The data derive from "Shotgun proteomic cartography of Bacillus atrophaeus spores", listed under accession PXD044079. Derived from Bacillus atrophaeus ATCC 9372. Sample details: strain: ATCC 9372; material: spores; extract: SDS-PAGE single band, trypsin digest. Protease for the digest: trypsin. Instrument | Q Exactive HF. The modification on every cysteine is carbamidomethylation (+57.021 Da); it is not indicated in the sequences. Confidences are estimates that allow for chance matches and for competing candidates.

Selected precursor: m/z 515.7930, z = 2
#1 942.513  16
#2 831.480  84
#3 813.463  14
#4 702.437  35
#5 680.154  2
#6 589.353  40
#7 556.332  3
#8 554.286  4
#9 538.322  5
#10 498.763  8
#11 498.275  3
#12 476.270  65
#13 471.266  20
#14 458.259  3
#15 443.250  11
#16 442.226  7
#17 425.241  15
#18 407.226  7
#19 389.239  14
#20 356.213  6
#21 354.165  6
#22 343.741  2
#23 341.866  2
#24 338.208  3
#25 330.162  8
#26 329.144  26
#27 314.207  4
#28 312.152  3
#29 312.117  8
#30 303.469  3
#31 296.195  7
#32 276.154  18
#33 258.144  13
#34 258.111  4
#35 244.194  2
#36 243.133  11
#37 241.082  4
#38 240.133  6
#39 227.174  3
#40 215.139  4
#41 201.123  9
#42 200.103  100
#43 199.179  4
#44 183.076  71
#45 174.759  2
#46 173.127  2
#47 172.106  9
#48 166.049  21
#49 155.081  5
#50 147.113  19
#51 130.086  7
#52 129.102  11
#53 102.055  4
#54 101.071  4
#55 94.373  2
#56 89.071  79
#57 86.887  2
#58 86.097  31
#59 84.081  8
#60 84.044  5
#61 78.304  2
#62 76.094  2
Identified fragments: y1 +K = 147.113; y2 +E = 276.154; y3 +L = 389.239; y4 +S = 476.270; y5 +I = 589.353; y6 +L = 702.437; y7 +E = 831.480; b2 +AQ = 200.103; b3 +E = 329.144; b4 +L = 442.226; y1-18 = 129.102; y1-17 = 130.086; y2-18 = 258.144; y4-18 = 458.259; y7-18 = 813.463; y8-17 = 942.513; y8-18^2+ = 471.266; b2-17 = 183.076; b3-17 = 312.117; a2 = 172.106; int(IS-28) = 173.127; int(LI-28) = 199.179; int(IS) = 201.123; int(EL-28) = 215.139; int(LI) = 227.174; int(EL) = 243.133; int(LIS-18) = 296.195; int(SLE-18) = 312.152; int(LIS) = 314.207; int(SLE) = 330.162; int(ELIS) = 443.250; Imm-E-18 = 84.044; Imm-K-17 = 84.081; Imm-L/I = 86.097; Imm-Q = 101.071; Imm-E = 102.055
Rank 1: AQELISLEK
Estimated confidence: firm, 99%
Calculated monoisotopic mass: 1029.5706 Da
Precursor error: +0.8 ppm
Matched intensity: 78%
Cleavages seen: 7 of 8
Source protein: Iron hydroxamate-binding lipoprotein (BATR1942_19455, A0ABM5M3R6)
Measured neutral mass: 1029.571 Da
Order not fixed by the main ion series: A1-Q2